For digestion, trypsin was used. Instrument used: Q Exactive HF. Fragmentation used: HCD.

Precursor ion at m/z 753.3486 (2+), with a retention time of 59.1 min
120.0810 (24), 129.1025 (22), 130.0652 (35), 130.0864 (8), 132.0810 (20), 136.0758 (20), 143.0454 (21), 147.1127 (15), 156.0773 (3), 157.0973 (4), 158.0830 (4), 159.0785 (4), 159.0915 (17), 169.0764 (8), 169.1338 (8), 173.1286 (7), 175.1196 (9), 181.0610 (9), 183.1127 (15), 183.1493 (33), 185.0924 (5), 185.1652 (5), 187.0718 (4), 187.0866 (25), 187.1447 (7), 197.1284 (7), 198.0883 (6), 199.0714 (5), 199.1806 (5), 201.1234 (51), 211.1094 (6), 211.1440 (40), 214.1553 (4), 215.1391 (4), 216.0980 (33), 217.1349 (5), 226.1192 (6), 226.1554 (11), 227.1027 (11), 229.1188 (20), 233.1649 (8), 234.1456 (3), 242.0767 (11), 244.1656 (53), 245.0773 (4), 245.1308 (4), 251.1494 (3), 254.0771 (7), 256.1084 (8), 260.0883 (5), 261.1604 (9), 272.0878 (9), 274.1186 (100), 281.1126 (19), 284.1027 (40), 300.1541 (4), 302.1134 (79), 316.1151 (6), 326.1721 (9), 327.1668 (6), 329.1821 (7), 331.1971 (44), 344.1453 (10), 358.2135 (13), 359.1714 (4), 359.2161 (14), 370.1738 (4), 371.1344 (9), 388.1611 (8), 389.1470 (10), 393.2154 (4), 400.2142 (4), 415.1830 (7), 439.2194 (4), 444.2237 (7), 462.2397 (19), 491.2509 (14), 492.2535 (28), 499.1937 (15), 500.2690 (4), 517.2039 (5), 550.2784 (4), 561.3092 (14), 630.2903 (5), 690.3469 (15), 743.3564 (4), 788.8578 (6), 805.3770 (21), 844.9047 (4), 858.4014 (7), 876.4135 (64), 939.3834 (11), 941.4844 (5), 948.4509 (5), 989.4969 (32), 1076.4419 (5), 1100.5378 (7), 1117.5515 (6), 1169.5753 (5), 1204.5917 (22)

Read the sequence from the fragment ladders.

Converting the precursor at m/z 753.3486 (2+) to neutral mass gives 1504.683 Da.

y series | from C-terminus | start H2O + H+ (19.018):
y1 147.1127: +128.0949 = K
y2 244.1656: +97.0529 = P
y3 331.1971: +87.0315 = S
y4 462.2397: +131.0426 = M
y5 561.3092: +99.0695 = V
y6 690.3469: +129.0377 = E
y7 805.3770: +115.0301 = D
y8 876.4135: +71.0365 = A
y9 989.4969: +113.0834 = L/I
y10 1117.5515: +128.0546 = Q
y11 1204.5917: +87.0402 = S
MH+ minus the last y ion: 301.10 = possibly D + W (order not shown)

b ions in order from the N-terminus, measured from a proton (1.007):
b2 302.1134: +301.1061 = possibly D + W (order not shown)
b3 389.1470: +87.0336 = S
b4 517.2039: +128.0569 = Q
b5 630.2903: +113.0864 = L/I

Putting the steps together: <301.1061>SQLADEVMSPK. This is not a full sequence. I and L are not distinguished.

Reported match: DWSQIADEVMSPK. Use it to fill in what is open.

The gap of 301.1061 is DW, calculated 301.106.
The peptide's calculated mass is 1504.687 Da.

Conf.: 0.99
Labelled peaks:
* 274.1186 = a2+
* 302.1134 = b2+
* 876.4135 = y8+
* 244.1656 = y2+
* 201.1234 = int. EV-CO
* 331.1971 = y3+
* 284.1027 = b2-H2O+
* 216.0980 = int. SQ
* 989.4969 = y9+
* 1204.5917 = y11+
* 129.1025 = y1-H2O+
* 805.3770 = y7+
* 229.1188 = int. EV
* 462.2397 = y4+
* 159.0915 = immonium W
* 499.1937 = b4-H2O+
* 690.3469 = y6+
* 147.1127 = y1+
* 561.3092 = y5+
* 226.1554 = y2-H2O+
* 344.1453 = int. DEV
* 389.1470 = b3+
* 371.1344 = b3-H2O+
* 130.0864 = y1-NH3+
* 1100.5378 = y10-NH3+
* 329.1821 = int. SQI
* 415.1830 = int. ADEV
* 444.2237 = y4-H2O+
* 858.4014 = y8-H2O+
* 1117.5515 = y10+
* 198.0883 = int. SQ-H2O
* 316.1151 = int. ADE
* 211.1094 = int. EV-H2O
* 517.2039 = b4+
* 630.2903 = b5+
* 185.0924 = int. SP
* 550.2784 = y10-H2O++
* 157.0973 = int. SP-CO
* 300.1541 = int. IAD
* 187.0718 = int. AD
* 245.0773 = int. DE